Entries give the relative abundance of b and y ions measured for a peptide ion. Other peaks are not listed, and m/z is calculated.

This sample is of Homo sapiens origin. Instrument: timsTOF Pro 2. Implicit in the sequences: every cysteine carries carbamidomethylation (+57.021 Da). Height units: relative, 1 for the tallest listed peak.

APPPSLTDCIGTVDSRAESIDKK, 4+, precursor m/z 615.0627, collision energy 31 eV
275.208 ... 0.328 y2
450.235 ... 0.281 b5
517.285 ... 0.506 y9++
563.319 ... 0.351 b6
574.799 ... 0.385 y10++
624.333 ... 0.695 y11++
664.366 ... 0.178 b7
674.857 ... 0.448 y12++
703.368 ... 1.000 y13++
759.910 ... 0.902 y14++
779.393 ... 0.178 b8
939.424 ... 0.419 b9
947.962 ... 0.368 y17++
1052.508 ... 0.276 b10
1148.591 ... 0.184 y10

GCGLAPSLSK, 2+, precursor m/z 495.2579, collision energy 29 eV
234.145 ... 0.394 y2
275.081 ... 0.527 b3
347.229 ... 0.551 y3
434.261 ... 0.394 y4
459.202 ... 0.315 b5
531.314 ... 0.638 y5
602.351 ... 1.000 y6
715.435 ... 0.685 y7
772.456 ... 0.480 y8

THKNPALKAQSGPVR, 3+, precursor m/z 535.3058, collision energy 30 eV
239.114 ... 0.428 b2
421.746 ... 0.494 y8++
428.262 ... 0.923 y4
445.764 ... 0.659 b8++
481.252 ... 0.461 b4
515.294 ... 0.714 y5
562.333 ... 1.000 y11++
619.354 ... 0.846 y12++
643.352 ... 0.758 y6
649.342 ... 0.945 b6
683.402 ... 0.901 y13++
714.389 ... 0.692 y7
715.399 ... 0.604 b14++
762.426 ... 0.099 b7
842.484 ... 0.868 y8
890.521 ... 0.747 b8
955.568 ... 0.736 y9
1026.605 ... 0.517 y10
1123.658 ... 0.637 y11

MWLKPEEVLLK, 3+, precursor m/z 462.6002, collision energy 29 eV
260.197 ... 0.753 y2
414.247 ... 1.000 y7++
478.295 ... 0.638 y8++
534.837 ... 0.623 y9++
601.392 ... 0.304 y5
785.401 ... 0.391 b6
827.487 ... 0.710 y7
955.582 ... 0.094 y8
1013.512 ... 0.145 b8
1068.666 ... 0.341 y9

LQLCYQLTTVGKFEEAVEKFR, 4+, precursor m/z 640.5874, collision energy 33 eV
322.187 ... 0.640 y2
515.265 ... 0.511 b4
579.325 ... 0.425 y4
670.354 ... 0.856 y11++
719.888 ... 0.482 y12++
749.430 ... 0.813 y6
770.412 ... 0.820 y13++
820.936 ... 1.000 y14++
877.478 ... 0.684 y15++
878.473 ... 0.511 y7
941.507 ... 0.727 y16++
1007.516 ... 0.137 y8
1103.054 ... 0.489 y18++
1154.584 ... 0.353 y9
1438.769 ... 0.288 y12

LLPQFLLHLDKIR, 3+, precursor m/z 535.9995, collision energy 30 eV
391.238 ... 0.417 y6++
531.325 ... 1.000 y4
577.856 ... 0.353 y9++
599.355 ... 0.240 b5
641.885 ... 0.284 y10++
644.409 ... 0.216 y5
690.411 ... 0.471 y11++
781.468 ... 0.235 y6
894.552 ... 0.216 y7
962.582 ... 0.044 b8
1007.636 ... 0.407 y8
1154.704 ... 0.255 y9

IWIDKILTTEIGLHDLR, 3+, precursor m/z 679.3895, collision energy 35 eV
288.203 ... 0.516 y2
300.171 ... 0.214 b2
355.701 ... 0.635 y6++
403.230 ... 0.566 y3
412.243 ... 0.459 y7++
413.255 ... 0.358 b3
476.764 ... 0.428 y8++
527.288 ... 0.478 y9++
528.282 ... 0.314 b4
540.289 ... 0.302 y4
577.812 ... 0.415 y10++
607.345 ... 0.415 b10++
634.354 ... 1.000 y11++
653.373 ... 0.245 y5
690.896 ... 0.453 y12++
692.398 ... 0.710 b12++
710.394 ... 0.749 y6
754.943 ... 0.484 y13++
769.461 ... 0.271 b6
812.457 ... 0.642 y14++
823.478 ... 0.472 y7
868.999 ... 0.566 y15++
874.983 ... 0.705 b15++
882.545 ... 0.447 b7
952.521 ... 0.302 y8
962.039 ... 0.705 y16++
983.592 ... 0.396 b8
1053.569 ... 0.138 y9
1084.640 ... 0.277 b9
1154.616 ... 0.333 y10
1213.683 ... 0.409 b10
1267.700 ... 0.459 y11
1380.785 ... 0.277 y12

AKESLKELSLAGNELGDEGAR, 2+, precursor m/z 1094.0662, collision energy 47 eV
303.178 ... 0.122 y3
432.220 ... 0.598 y4
604.269 ... 0.430 y6
657.393 ... 1.000 b6
899.520 ... 0.196 b8
986.552 ... 0.748 b9
1017.460 ... 0.439 y10
1088.497 ... 0.421 y11
1099.636 ... 0.084 b10
1288.613 ... 0.486 y13
1401.697 ... 0.421 y14

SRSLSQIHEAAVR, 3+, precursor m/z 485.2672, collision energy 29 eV
341.685 ... 0.556 y6++
345.224 ... 0.319 y3
416.262 ... 0.394 y4
444.257 ... 0.406 b4
455.249 ... 0.800 b8++
462.257 ... 0.788 y8++
505.773 ... 0.506 y9++
519.770 ... 1.000 b9++
531.289 ... 0.350 b5
545.304 ... 0.763 y5
555.289 ... 0.469 b10++
590.807 ... 0.500 b11++
659.347 ... 0.856 b6
682.363 ... 0.763 y6
772.431 ... 0.794 b7
795.447 ... 0.450 y7
909.490 ... 0.306 b8

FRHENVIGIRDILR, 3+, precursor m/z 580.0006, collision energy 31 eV
304.177 ... 0.183 b2
342.664 ... 0.573 b5++
401.287 ... 0.159 y3
441.236 ... 0.061 b3
448.741 ... 0.628 b7++
478.306 ... 0.524 y8++
584.862 ... 0.872 y10++
649.383 ... 0.591 y11++
669.357 ... 1.000 b11++
684.321 ... 0.372 b5
717.912 ... 0.835 y12++
725.899 ... 0.549 b12++
782.441 ... 0.530 b13++
783.390 ... 0.689 b6
896.474 ... 0.555 b7

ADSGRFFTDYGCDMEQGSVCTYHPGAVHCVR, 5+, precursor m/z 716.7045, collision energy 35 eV
286.142 ... 0.227 y4++
371.195 ... 0.591 y6++
434.218 ... 0.480 y3
441.709 ... 0.604 b8++
448.232 ... 0.883 y8++
487.226 ... 0.292 b5
499.222 ... 0.338 b9++
516.761 ... 0.649 y9++
571.277 ... 0.273 y4
598.293 ... 0.597 y10++
609.265 ... 0.428 b11++
634.294 ... 0.643 b6
670.345 ... 0.305 y5
689.280 ... 0.948 b12++
728.832 ... 1.000 y12++
746.794 ... 0.143 b13++
778.366 ... 0.468 y13++
781.363 ... 0.058 b7
798.404 ... 0.143 y7
821.883 ... 0.461 y14++
850.393 ... 0.474 y15++
876.835 ... 0.669 b15++
882.410 ... 0.390 b8
895.457 ... 0.370 y8
914.422 ... 0.876 y16++
978.944 ... 0.636 y17++
997.437 ... 0.805 b9
1032.516 ... 0.682 y9
1044.464 ... 0.480 y18++
1062.425 ... 0.591 b19++
1101.978 ... 0.532 y19++
1160.501 ... 0.643 b10
1195.579 ... 0.461 y10
1217.522 ... 0.428 b11
1296.627 ... 0.240 y11
1492.580 ... 0.175 b13
1623.620 ... 0.468 b14